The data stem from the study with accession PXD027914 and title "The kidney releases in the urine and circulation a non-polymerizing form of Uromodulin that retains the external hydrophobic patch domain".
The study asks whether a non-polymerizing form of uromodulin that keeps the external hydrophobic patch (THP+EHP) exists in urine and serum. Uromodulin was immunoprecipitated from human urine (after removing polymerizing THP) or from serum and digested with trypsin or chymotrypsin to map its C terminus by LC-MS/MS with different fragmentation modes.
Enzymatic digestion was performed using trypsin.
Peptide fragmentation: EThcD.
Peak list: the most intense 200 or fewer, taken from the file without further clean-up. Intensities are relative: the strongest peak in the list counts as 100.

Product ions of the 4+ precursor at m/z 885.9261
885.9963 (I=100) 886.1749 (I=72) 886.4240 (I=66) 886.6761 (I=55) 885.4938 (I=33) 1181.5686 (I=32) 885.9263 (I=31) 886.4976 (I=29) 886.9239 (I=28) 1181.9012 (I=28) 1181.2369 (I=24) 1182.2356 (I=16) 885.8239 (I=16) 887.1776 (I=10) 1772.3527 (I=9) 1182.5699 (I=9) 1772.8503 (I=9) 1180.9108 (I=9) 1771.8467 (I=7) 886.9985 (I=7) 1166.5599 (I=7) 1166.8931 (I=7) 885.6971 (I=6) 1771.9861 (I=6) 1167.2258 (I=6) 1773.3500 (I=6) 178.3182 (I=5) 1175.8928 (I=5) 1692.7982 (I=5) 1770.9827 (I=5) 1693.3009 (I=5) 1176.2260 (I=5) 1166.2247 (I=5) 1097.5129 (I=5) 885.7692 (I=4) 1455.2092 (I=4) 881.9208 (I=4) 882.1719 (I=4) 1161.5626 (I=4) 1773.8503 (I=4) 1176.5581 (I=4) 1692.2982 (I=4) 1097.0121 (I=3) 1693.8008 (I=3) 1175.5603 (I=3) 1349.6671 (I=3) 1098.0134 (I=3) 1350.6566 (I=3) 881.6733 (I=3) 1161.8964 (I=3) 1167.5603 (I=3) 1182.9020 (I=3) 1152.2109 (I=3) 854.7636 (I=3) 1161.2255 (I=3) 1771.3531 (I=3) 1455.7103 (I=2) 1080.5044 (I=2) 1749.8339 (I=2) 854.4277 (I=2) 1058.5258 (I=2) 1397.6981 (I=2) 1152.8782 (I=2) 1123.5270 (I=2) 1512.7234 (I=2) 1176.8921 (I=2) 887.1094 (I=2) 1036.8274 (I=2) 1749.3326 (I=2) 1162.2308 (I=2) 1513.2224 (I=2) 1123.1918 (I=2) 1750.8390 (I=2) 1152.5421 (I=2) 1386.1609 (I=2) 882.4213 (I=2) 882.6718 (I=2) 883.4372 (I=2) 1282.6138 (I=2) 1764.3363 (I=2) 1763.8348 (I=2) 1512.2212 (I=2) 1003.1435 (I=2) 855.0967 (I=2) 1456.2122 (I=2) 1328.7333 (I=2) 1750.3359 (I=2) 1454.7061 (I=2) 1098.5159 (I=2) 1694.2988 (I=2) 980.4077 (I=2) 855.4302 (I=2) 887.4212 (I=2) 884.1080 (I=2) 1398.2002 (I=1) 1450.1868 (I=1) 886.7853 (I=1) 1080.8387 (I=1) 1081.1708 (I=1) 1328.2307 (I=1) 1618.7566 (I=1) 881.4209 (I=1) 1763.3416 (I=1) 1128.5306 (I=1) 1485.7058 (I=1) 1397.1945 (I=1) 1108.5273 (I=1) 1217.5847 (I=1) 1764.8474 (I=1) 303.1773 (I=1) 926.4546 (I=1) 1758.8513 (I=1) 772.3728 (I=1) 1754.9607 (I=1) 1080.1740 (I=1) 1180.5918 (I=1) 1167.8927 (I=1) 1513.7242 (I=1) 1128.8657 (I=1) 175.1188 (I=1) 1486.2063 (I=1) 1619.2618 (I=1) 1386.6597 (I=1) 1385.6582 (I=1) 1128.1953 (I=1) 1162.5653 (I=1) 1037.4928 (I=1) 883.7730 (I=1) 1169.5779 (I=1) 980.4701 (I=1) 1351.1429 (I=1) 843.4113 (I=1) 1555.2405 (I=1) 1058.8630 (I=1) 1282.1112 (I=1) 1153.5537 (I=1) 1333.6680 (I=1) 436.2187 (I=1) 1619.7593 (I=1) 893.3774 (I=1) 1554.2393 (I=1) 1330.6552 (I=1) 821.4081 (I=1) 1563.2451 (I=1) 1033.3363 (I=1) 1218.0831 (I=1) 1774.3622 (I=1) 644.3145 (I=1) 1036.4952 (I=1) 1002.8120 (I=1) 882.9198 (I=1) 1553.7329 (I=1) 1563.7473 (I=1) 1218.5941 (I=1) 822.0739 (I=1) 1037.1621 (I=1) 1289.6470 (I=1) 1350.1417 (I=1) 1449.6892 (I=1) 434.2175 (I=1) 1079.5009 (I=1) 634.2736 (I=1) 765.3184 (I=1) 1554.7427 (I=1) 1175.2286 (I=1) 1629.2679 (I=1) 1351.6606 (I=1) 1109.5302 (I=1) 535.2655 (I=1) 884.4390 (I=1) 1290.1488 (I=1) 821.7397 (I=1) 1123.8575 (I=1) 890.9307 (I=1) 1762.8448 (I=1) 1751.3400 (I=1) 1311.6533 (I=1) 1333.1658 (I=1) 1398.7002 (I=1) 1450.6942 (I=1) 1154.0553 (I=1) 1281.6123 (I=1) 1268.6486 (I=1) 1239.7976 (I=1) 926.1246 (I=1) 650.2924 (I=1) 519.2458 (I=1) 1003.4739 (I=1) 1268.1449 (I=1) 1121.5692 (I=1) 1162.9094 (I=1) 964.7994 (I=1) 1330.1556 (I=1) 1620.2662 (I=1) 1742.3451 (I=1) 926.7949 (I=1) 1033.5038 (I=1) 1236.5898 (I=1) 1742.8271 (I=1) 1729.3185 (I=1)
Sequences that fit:
  AAFEHAQAHQQLASWSAMLGLAAAVSQDDTMQR - secure
Mods: none
Calculated monoisotopic mass: 3539.6674 Da
Precursor mass error: +2.2 ppm
Explained intensity: 41%
Observed mass: 3539.675 Da
Peak annotations: [(175.1188, "y1"), (303.1773, "y2"), (434.2175, "y3"), (436.2187, "c4"), (519.2458, "z4"), (535.2655, "y4"), (634.2736, "z5"), (644.3145, "c6"), (650.2924, "y5"), (765.3184, "y6"), (772.3728, "c7"), (821.4081, "b24 3+"), (821.7397, "b24 3+ M+1"), (822.0739, "b24 3+ M+2"), (843.4113, "c8"), (854.4277, "b25 3+"), (854.7636, "b25 3+ M+1"), (855.0967, "b25 3+ M+2"), (855.4302, "b25 3+ M+3"), (881.4209, "z17 2+"), (881.6733, "parent-NH3 4+"), (881.9208, "parent-NH3 4+ M+1"), (882.1719, "parent-NH3 4+ M+2"), (882.4213, "parent-NH3 4+ M+3"), (883.4372, "b26 3+"), (883.7730, "b26 3+ M+1"), (884.1080, "b26 3+ M+2"), (884.4390, "b26 3+ M+3"), (885.9263, "parent 4+"), (886.1749, "parent 4+ M+1"), (886.4240, "parent 4+ M+2"), (886.6761, "parent 4+ M+3"), (890.9307, "c16 2+"), (893.3774, "y7"), (926.1246, "b27 3+"), (926.4546, "b27 3+ M+1"), (926.7949, "b27 3+ M+2"), (980.4077, "y8"), (980.4701, "c9"), (1002.8120, "b29 3+"), (1003.1435, "b29 3+ M+1"), (1003.4739, "b29 3+ M+2"), (1036.4952, "b30 3+"), (1036.8274, "b30 3+ M+1"), (1037.1621, "b30 3+ M+2"), (1037.4928, "b30 3+ M+3"), (1080.1740, "b31 3+"), (1080.5044, "b31 3+ M+1"), (1080.8387, "b31 3+ M+2"), (1081.1708, "b31 3+ M+3"), (1097.0121, "z21 2+"), (1097.5129, "z21 2+ M+1"), (1098.0134, "z21 2+ M+2"), (1098.5159, "z21 2+ M+3"), (1108.5273, "c10"), (1109.5302, "c10 M+1"), (1128.1953, "z31 3+"), (1128.5306, "z31 3+ M+1"), (1128.8657, "z31 3+ M+2"), (1217.5847, "z23 2+"), (1218.0831, "z23 2+ M+1"), (1218.5941, "z23 2+ M+2"), (1236.5898, "c11"), (1281.6123, "z24 2+"), (1282.1112, "z24 2+ M+1"), (1282.6138, "z24 2+ M+2"), (1333.1658, "c26 2+"), (1333.6680, "c26 2+ M+1"), (1349.6671, "c12"), (1350.1417, "z25 2+"), (1385.6582, "z26 2+"), (1386.1609, "z26 2+ M+1"), (1386.6597, "z26 2+ M+2"), (1397.1945, "c27 2+"), (1397.6981, "c27 2+ M+1"), (1398.2002, "c27 2+ M+2"), (1398.7002, "c27 2+ M+3"), (1449.6892, "z27 2+"), (1450.1868, "z27 2+ M+1"), (1450.6942, "z27 2+ M+2"), (1454.7061, "c28 2+"), (1455.2092, "c28 2+ M+1"), (1455.7103, "c28 2+ M+2"), (1456.2122, "c28 2+ M+3"), (1512.2212, "c29 2+"), (1512.7234, "c29 2+ M+1"), (1513.2224, "c29 2+ M+2"), (1513.7242, "c29 2+ M+3"), (1553.7329, "z29 2+"), (1554.2393, "z29 2+ M+1"), (1554.7427, "z29 2+ M+2"), (1555.2405, "z29 2+ M+3"), (1692.2982, "c32 2+"), (1692.7982, "c32 2+ M+1"), (1693.3009, "c32 2+ M+2"), (1693.8008, "c32 2+ M+3"), (1762.8448, "z17+H")]